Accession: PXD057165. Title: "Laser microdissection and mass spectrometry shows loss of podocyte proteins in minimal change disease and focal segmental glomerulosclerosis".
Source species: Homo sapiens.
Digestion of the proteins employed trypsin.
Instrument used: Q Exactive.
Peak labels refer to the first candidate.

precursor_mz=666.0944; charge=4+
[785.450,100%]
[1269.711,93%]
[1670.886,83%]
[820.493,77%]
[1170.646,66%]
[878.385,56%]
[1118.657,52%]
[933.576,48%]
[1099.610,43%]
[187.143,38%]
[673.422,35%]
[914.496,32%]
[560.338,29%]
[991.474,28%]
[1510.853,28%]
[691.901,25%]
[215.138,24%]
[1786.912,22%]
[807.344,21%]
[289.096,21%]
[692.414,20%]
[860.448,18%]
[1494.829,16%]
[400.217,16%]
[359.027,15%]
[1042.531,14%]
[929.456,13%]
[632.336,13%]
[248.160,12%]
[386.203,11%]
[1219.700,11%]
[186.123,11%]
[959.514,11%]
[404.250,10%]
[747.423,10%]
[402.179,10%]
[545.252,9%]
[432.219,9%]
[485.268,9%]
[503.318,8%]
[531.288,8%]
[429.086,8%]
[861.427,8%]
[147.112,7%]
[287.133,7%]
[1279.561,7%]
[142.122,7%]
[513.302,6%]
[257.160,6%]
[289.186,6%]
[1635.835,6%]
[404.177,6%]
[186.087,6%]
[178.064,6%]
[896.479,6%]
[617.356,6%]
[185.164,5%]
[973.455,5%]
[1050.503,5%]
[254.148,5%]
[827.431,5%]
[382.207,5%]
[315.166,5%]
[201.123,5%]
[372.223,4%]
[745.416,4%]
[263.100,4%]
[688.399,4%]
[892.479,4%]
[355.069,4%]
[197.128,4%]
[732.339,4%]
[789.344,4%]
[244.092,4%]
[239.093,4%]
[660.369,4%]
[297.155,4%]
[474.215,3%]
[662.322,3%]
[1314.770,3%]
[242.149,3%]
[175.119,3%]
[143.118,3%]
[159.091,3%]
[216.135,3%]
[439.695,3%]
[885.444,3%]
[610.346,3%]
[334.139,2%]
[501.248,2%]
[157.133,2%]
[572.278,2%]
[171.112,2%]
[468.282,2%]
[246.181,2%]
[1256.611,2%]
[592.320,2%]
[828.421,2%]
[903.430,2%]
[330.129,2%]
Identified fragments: y1 = 147.112; y2 = 248.160; y4 = 404.250; y5 = 503.318; y6 = 617.356; y7 = 688.399; y8 = 785.450; y9 = 914.496; y11 = 1099.610; y12 = 1170.646; y13 = 1269.711; y14²⁺ = 691.901; y15 = 1510.853; y16 = 1670.886; y17²⁺ = 892.479; b2 = 216.135; b4 = 474.215; b5 = 545.252; b7 = 807.344; b7²⁺ = 404.177; b8 = 878.385; b8²⁺ = 439.695; b9 = 991.474; b11 = 1279.561; y9-H2O = 896.479; y15-NH3²⁺ = 747.423; y16-NH3²⁺ = 827.431; b7-H2O = 789.344; b9-H2O = 973.455; int VA-CO = 143.118; int VA = 171.112; int AN = 186.087; int GK = 186.123; int VT = 201.123; int QL = 242.149; int AGK = 257.160; int FD = 263.100; int C[Carbamidomethyl]Q = 289.096; int GKE-H2O = 297.155; int GKE = 315.166; int EEA = 330.129; int AFD = 334.139; int PANV = 382.207; int AGKE = 386.203; int IC[Carbamidomethyl]Q = 402.179; int C[Carbamidomethyl]QLV = 501.248
Top hit: SKEEAFDAIC[Carbamidomethyl]QLVAGKEPANVGVTK, 99%
Elemental formula: C115H189N31O39S
Monoisotopic mass: 2660.3480 Da
Precursor error: +0.2 ppm
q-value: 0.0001
Protein's organism: Homo sapiens